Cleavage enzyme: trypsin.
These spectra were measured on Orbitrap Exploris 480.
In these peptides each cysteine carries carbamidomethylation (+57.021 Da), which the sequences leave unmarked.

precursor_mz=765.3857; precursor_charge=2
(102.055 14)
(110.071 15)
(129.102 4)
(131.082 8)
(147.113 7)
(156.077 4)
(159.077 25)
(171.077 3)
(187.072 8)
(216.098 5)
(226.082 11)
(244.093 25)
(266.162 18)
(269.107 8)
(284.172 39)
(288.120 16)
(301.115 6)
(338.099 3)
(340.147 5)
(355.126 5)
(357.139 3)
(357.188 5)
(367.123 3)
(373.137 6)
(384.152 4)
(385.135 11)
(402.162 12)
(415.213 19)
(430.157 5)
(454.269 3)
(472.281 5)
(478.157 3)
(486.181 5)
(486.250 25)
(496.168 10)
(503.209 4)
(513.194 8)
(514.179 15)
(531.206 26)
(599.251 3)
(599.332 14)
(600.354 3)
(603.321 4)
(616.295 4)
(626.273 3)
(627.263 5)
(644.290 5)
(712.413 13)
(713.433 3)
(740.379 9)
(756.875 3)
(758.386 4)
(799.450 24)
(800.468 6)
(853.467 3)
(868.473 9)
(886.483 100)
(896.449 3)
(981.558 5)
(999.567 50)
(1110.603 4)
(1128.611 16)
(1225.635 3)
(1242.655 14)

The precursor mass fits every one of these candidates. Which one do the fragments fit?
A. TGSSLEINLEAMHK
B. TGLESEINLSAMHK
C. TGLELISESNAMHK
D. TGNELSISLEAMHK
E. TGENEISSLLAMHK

E - TGENEISSLLAMHK.

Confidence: confident
Explained peaks: {"102.055": "imm(E)", "110.071": "imm(H)", "129.102": "y1-H2O", "131.082": "a2", "147.113": "y1", "159.077": "b2", "187.072": "internal GE", "216.098": "internal EN-CO", "226.082": "internal EN-H2O", "244.093": "internal EN", "266.162": "y2-H2O", "269.107": "internal MH", "284.172": "y2", "288.120": "b3", "301.115": "internal GEN", "340.147": "internal AMH", "355.126": "internal ENE-H2O", "373.137": "internal ENE", "384.152": "b4-H2O", "385.135": "b4-NH3", "402.162": "b4", "415.213": "y3", "430.157": "internal GENE", "486.250": "y4", "503.209": "a5", "513.194": "b5-H2O", "514.179": "b5-NH3", "531.206": "b5", "599.332": "y5", "616.295": "a6", "626.273": "b6-H2O", "627.263": "b6-NH3", "644.290": "b6", "712.413": "y6", "756.875": "precursor-NH3++", "799.450": "y7", "868.473": "y8-H2O", "886.483": "y8", "981.558": "y9-H2O", "999.567": "y9", "1110.603": "y10-H2O", "1128.611": "y10", "1225.635": "y11-NH3", "1242.655": "y11"}